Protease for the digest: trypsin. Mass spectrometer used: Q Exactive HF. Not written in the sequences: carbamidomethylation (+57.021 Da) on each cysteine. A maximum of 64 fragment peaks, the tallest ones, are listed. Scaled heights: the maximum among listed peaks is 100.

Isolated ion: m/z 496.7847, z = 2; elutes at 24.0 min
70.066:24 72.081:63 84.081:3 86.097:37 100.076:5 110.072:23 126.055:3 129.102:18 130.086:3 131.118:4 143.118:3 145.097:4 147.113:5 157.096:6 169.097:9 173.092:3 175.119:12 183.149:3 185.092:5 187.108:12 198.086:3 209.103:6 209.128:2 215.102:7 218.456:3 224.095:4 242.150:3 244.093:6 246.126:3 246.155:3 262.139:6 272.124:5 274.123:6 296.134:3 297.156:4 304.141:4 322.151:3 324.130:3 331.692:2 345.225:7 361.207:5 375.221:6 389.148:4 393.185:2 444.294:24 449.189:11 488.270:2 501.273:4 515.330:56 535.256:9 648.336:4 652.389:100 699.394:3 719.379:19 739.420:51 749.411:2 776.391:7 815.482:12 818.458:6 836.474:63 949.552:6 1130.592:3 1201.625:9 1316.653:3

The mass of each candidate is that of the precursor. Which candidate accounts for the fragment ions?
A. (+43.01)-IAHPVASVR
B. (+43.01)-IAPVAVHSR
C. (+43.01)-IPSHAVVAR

C, i.e. (+43.01)-IPSHAVVAR.

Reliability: strong, 85%
Fragment ions: immonium P (70.066), immonium V (72.081), immonium L/I (86.097), immonium H (110.072), a1 (129.102), b1 (157.096), y1 (175.119), internal-PS (185.092), internal-HA (209.103), y2 (246.155), internal-SHA (296.134), internal-PSH-H2O (304.141), internal-PSH (322.151), y3 (345.225), y7-H2O²⁺ (361.207), internal-PSHA (393.185), y4 (444.294), parent-NH3²⁺ (488.270), y5 (515.330), y6 (652.389), y7 (739.420), b8 (818.458), y8 (836.474)